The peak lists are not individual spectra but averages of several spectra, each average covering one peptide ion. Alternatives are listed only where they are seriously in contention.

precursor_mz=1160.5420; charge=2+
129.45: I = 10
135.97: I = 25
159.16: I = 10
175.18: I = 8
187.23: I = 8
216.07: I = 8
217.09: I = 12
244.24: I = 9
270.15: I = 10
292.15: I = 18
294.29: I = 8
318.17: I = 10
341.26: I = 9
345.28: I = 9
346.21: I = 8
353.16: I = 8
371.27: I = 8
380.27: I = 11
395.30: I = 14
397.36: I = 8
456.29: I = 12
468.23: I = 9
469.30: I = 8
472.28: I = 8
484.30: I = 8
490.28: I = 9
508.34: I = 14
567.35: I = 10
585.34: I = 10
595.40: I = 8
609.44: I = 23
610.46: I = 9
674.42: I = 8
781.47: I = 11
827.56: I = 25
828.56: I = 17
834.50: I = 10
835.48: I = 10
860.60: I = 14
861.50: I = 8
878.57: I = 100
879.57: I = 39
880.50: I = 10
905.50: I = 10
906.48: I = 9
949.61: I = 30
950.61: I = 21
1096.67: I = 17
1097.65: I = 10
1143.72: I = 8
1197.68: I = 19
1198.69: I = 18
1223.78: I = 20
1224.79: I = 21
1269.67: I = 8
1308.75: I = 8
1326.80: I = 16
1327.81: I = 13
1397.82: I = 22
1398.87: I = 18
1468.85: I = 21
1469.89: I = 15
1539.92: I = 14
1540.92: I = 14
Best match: TDYQSWAAAETFAPGDTLTFK
Chance of being right: 99%
Calculated monoisotopic mass: 2319.0695 Da
Explained intensity: 59%
Annotation:
129.45: I = 10 none
135.97: I = 25 none
159.16: I = 10 W immonium
175.18: I = 8 none
187.23: I = 8 none
216.07: I = 8 none
217.09: I = 12 b2
244.24: I = 9 none
270.15: I = 10 none
292.15: I = 18 none
294.29: I = 8 y2
318.17: I = 10 none
341.26: I = 9 none
345.28: I = 9 none
346.21: I = 8 none
353.16: I = 8 none
371.27: I = 8 none
380.27: I = 11 b3
395.30: I = 14 y3
397.36: I = 8 none
456.29: I = 12 none
468.23: I = 9 none
469.30: I = 8 none
472.28: I = 8 none
484.30: I = 8 none
490.28: I = 9 b4-H2O
508.34: I = 14 b4 or y4
567.35: I = 10 a5
585.34: I = 10 none
595.40: I = 8 b5
609.44: I = 23 y5
610.46: I = 9 y5 iso1
674.42: I = 8 none
781.47: I = 11 b6 or y7
827.56: I = 25 none
828.56: I = 17 none
834.50: I = 10 b7-H2O
835.48: I = 10 none
860.60: I = 14 y8-H2O
861.50: I = 8 none
878.57: I = 100 y8
879.57: I = 39 y8 iso1
880.50: I = 10 none
905.50: I = 10 b8-H2O
906.48: I = 9 none
949.61: I = 30 y9
950.61: I = 21 y9 iso1
1096.67: I = 17 y10
1097.65: I = 10 y10 iso1
1143.72: I = 8 none
1197.68: I = 19 y11
1198.69: I = 18 none
1223.78: I = 20 none
1224.79: I = 21 none
1269.67: I = 8 none
1308.75: I = 8 y12-H2O
1326.80: I = 16 y12
1327.81: I = 13 y12 iso1
1397.82: I = 22 y13
1398.87: I = 18 y13 iso1
1468.85: I = 21 y14
1469.89: I = 15 y14 iso1
1539.92: I = 14 y15
1540.92: I = 14 y15 iso1

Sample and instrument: The material is from Zea mays. Fragmentation technique: HCD. Fragment tolerance: 0.5 m/z.